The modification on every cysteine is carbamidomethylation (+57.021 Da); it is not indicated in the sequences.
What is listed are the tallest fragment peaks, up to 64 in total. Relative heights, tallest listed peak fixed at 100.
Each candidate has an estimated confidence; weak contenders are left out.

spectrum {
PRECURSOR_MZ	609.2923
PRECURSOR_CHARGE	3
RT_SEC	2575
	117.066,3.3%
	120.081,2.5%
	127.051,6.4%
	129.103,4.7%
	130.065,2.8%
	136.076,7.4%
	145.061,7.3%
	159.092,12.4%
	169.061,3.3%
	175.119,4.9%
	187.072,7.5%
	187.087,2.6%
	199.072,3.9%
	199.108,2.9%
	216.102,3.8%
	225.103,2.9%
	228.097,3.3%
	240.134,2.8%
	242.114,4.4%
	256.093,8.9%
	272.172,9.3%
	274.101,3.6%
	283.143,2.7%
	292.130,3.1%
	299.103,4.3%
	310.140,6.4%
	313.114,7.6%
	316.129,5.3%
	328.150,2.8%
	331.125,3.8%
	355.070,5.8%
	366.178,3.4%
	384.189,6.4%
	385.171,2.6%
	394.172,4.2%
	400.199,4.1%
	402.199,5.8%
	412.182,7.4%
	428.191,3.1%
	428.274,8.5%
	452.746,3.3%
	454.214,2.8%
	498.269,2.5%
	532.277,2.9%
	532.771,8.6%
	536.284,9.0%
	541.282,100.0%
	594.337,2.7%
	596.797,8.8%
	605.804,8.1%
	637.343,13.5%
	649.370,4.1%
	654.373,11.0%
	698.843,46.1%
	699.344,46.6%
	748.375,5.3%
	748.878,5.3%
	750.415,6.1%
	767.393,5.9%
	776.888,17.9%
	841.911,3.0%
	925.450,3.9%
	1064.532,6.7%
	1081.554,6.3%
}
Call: GSEGVWEPGSWPERPR
Match probability: 99%
Share of listed intensity explained: 75%
Order not fixed by the main ion series: G1-S2, P8-W11, P12-E13
Ions assigned: a2 = 117.066 | b2-H2O = 127.051 | b2 = 145.061 | immonium W = 159.092 | internal EG-H2O = 169.061 | y1 = 175.119 | internal EG = 187.072 | internal PGS = 242.114 | b3-H2O = 256.093 | y2 = 272.172 | b3 = 274.101 | b4-H2O = 313.114 | internal WE = 316.129 | b4 = 331.125 | b5-H2O = 412.182 | internal PGSW = 428.191 | y3 = 428.274 | y9-H2O²⁺ = 532.277 | y9-NH3²⁺ = 532.771 | y9²⁺ = 541.282 | y10-H2O²⁺ = 596.797 | y10²⁺ = 605.804 | y5-NH3 = 637.343 | y5 = 654.373 | y11²⁺ = 698.843 | y11²⁺ isotope = 699.344 | y12²⁺ = 748.375 | y12²⁺ isotope = 748.878 | y13²⁺ = 776.888 | y9-NH3 = 1064.532 | y9 = 1081.554

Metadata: Sample from Homo sapiens. Method used for fragmentation: HCD.